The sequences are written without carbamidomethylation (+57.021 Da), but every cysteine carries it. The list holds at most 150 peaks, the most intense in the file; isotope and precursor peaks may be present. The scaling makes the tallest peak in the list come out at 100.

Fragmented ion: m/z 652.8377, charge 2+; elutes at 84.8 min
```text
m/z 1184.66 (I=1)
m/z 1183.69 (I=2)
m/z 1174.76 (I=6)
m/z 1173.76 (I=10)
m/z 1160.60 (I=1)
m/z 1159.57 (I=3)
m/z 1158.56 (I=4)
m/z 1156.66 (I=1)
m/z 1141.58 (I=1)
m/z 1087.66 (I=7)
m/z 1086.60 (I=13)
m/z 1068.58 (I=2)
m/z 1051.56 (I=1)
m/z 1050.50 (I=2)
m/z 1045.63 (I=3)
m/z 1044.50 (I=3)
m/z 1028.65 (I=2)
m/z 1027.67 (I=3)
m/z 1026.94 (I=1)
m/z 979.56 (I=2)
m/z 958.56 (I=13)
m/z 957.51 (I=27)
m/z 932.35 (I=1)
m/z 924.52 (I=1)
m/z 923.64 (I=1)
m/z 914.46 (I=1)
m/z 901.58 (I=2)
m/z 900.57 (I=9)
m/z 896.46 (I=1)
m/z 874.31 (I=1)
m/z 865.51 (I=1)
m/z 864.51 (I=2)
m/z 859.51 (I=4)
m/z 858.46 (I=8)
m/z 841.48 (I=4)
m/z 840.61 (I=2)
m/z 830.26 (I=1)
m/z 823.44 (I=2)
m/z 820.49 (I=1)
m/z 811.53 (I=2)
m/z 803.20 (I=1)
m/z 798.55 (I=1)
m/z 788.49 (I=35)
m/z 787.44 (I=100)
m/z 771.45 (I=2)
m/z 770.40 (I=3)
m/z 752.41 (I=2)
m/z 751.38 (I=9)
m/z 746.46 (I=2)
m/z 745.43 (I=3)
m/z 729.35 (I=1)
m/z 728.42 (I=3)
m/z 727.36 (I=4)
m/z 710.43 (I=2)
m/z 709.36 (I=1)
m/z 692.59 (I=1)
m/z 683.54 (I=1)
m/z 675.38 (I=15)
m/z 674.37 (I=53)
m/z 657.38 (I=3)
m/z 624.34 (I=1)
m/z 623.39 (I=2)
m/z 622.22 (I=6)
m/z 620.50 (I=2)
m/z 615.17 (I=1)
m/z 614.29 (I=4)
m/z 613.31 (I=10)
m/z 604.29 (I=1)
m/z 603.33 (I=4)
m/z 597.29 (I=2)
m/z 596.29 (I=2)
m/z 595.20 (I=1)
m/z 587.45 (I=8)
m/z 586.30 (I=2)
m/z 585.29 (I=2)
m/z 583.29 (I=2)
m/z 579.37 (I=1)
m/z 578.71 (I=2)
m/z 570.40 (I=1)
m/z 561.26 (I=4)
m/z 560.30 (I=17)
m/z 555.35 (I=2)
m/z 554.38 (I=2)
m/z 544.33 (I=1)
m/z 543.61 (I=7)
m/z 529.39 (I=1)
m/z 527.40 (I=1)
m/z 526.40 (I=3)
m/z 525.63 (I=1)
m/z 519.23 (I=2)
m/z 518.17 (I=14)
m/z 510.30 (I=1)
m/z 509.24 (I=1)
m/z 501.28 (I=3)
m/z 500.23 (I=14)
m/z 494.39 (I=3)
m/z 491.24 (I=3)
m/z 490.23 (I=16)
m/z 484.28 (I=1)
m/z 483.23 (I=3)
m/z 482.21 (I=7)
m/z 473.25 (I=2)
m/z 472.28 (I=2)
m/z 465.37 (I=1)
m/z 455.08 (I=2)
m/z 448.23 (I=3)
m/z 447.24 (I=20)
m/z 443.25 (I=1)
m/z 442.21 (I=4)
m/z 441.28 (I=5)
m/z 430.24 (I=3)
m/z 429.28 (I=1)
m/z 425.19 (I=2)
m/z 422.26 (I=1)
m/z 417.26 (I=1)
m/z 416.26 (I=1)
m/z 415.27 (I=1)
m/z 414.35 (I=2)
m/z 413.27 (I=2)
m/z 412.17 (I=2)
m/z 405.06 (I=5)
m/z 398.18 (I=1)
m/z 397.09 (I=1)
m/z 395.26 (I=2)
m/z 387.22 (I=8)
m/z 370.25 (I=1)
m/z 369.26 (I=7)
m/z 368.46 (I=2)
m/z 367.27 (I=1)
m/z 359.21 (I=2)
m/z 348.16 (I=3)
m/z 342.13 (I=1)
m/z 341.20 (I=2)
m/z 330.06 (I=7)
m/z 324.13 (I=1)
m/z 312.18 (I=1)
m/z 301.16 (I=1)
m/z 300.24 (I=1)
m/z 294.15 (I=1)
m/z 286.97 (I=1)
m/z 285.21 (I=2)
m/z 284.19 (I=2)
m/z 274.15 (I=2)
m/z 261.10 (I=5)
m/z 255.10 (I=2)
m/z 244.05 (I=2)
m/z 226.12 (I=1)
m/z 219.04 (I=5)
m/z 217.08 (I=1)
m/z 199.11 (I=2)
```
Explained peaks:
y2: 261.10
y3: 447.24
y4: 560.30
y5: 674.37
y6: 787.44
y7: 900.57
y8: 957.51
y9: 1086.60
y10: 1173.76
b2: 219.04
b3: 348.16
b4: 405.06
b5: 518.17
b7: 745.43
b8: 858.46
b9: 1044.50
b10: 1158.56
y3-17: 430.24
y5-17: 657.38
y6-17: 770.40
b3-18: 330.06
b4-18: 387.22
b5-18: 500.23
b6-18: 613.31
b7-18: 727.36
b8-17: 841.48
a5: 490.23
a6: 603.33
y3 iso1: 448.23
b5-18 iso1: 501.28
b5 iso1: 519.23
y4 iso1: 561.26
b6-18 iso1: 614.29
y5 iso1: 675.38
b7 iso1: 746.46
y6-17 iso1: 771.45
y6 iso1: 788.49
b8 iso1: 859.51
y7 iso1: 901.58
y8 iso1: 958.56
y9 iso1: 1087.66
b10 iso1: 1159.57
y10 iso1: 1174.76
Proposed peptides:
1. MSEGIINLWNK (99%)
Modified residues: none | Chemical formula: C58H93N15O17S | Calculated monoisotopic mass: 1303.6595 Da | Precursor error: +1.1 ppm | Explained intensity: 70% | Backbone bonds with an ion: 10 of 10 | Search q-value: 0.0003 | From protein: Uncharacterized protein (mhp385, Q600R9) | Organism: Mesomycoplasma hyopneumoniae | Observed mass: 1303.661 Da | Order not shown by the fragments: none

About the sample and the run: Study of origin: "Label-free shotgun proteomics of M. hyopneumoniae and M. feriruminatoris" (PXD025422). The study covers Mesomycoplasma hyopneumoniae 232 and Mycoplasma feriruminatoris. Whole-proteome label-free shotgun comparison of a slow-growing mycoplasma (M. hyopneumoniae) and a fast-growing one (M. feriruminatoris) to study proteome features linked to growth rate. Cells of each species were grown in their own medium, lysed with urea or SDS buffer, with two biological replicates per condition and species. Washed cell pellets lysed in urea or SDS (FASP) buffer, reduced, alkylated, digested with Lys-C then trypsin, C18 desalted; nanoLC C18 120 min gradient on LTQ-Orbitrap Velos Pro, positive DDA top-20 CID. Sample details: strain: 232; material: cells; medium: Hayflick medium without glucose with 0.5% sodium pyruvate; time: 48 h growth. Cleaved with trypsin. Run on LTQ Orbitrap Velos, fragmented with CID. Expect fragment mass errors of up to 0.5 m/z.